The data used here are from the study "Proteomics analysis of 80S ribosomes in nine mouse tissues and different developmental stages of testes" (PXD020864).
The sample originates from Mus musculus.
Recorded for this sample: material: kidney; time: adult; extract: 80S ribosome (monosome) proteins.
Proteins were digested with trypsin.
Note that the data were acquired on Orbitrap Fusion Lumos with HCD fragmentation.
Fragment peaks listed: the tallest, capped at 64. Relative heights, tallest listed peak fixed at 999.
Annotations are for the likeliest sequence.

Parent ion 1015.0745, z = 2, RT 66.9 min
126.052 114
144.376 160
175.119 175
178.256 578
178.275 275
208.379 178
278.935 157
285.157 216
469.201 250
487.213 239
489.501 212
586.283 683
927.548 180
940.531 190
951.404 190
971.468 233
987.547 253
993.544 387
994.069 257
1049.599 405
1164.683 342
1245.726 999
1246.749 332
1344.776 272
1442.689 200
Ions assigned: 285.157 b2, 469.201 b4-H2O, 487.213 b4, 586.283 b5, 1049.599 y9, 1245.726 y11, 1344.776 y12
Candidate sequences:
- [Carbamyl]-LQSDVVVPVPQSHQVLIK [40%]
- another sequence or form [60%]
Measured neutral mass: 2028.134 Da